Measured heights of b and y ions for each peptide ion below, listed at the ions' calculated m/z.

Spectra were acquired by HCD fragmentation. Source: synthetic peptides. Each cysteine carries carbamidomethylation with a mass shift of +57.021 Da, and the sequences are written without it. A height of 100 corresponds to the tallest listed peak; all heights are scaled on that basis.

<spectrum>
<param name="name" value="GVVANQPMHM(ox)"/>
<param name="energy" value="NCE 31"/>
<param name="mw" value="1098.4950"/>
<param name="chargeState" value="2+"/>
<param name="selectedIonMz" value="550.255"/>
<mz>157.0972 166.0532 256.1656 327.2027 387.1571 422.6757 434.1526 441.2456 472.2099 531.2054 569.3042 659.2640 773.3069 844.3440 934.4564 943.4124</mz>
<abundance>29.0 45.0 45.0 9.0 5.0 5.0 5.0 9.0 10.0 100.0 7.0 6.0 43.0 66.0 5.0 12.0</abundance>
<assignment>"b2" "y1" "b3" "b4" "y6(2+)" "y7(2+)" "y3" "b5" "y8(2+)" "y4" "b6" "y5" "y6" "y7" "b9" "y8"</assignment>
</spectrum>

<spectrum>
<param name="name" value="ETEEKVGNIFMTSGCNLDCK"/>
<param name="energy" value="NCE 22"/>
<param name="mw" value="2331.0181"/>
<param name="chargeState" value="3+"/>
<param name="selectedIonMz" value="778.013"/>
<mz>147.1128 231.0975 307.1435 422.1704 477.1944 500.7509 527.7183 535.2545 574.2852 593.2385 617.2777 639.8054 649.2974 666.7727 690.3292 716.3461 723.3147 733.8452 762.3560 773.3676 809.3281 866.3495 887.4105 953.3815 1000.4946 1051.4712 1054.4292 1147.5630 1185.4697 1278.6035 1332.5381</mz>
<abundance>16.2 6.2 40.0 45.0 18.8 25.0 42.5 13.7 25.0 20.0 8.8 22.5 17.5 20.0 13.7 31.2 10.0 7.5 7.5 37.5 25.0 100.0 8.8 88.8 38.7 10.0 98.7 30.0 51.3 11.2 16.2</abundance>
<assignment>"y1" "b2" "y2" "y3" "y8(2+)" "b9(2+)" "y9(2+)" "y4" "b10(2+)" "y10(2+)" "b5" "b11(2+)" "y5" "y11(2+)" "b12(2+)" "b6" "y12(2+)" "b13(2+)" "b14(2+)" "b7" "y6" "y7" "b8" "y8" "b9" "y18(2+)" "y9" "b10" "y10" "b11" "y11"</assignment>
</spectrum>

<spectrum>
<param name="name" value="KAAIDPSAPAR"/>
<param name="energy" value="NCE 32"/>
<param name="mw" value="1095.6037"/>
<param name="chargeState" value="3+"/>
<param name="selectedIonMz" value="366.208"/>
<mz>172.1080 175.1190 200.1394 207.6266 246.1561 271.1765 299.6690 343.2088 384.2605 414.2459 499.2875 501.2780 596.3402 598.3307 683.3723</mz>
<abundance>25.0 40.0 4.0 1.0 18.0 10.0 6.0 100.0 20.0 46.0 67.0 44.0 2.0 11.0 7.0</abundance>
<assignment>"y3(2+)" "y1" "b2" "y4(2+)" "y2" "b3" "y6(2+)" "y3" "b4" "y4" "b5" "y5" "b6" "y6" "b7"</assignment>
</spectrum>

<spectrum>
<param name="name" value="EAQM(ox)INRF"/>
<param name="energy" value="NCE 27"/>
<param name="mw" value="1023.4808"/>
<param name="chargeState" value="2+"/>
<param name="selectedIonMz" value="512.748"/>
<mz>166.0863 322.1874 412.7078 430.2082 436.2303 476.1810 549.3143 696.3497 824.4083 859.4091</mz>
<abundance>44.0 30.0 25.0 13.0 100.0 8.0 77.0 73.0 25.0 16.0</abundance>
<assignment>"y1" "y2" "y6(2+)" "b7(2+)" "y3" "b4" "y4" "y5" "y6" "b7"</assignment>
</spectrum>

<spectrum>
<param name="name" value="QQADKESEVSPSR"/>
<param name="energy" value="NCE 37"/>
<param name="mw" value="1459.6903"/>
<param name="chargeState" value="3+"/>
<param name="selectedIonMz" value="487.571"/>
<mz>175.1190 180.1055 223.6215 257.1244 262.1510 328.1616 359.2037 443.1885 446.2358 509.7618 545.3042 567.2753 602.7938 674.3468 761.3788 890.4214 1018.5164</mz>
<abundance>21.0 13.0 3.0 2.0 9.0 2.0 63.0 2.0 100.0 4.0 57.0 2.0 3.0 17.0 35.0 14.0 2.0</abundance>
<assignment>"y1" "y3(2+)" "y4(2+)" "b2" "y2" "b3" "y3" "b4" "y4" "y9(2+)" "y5" "y10(2+)" "y11(2+)" "y6" "y7" "y8" "y9"</assignment>
</spectrum>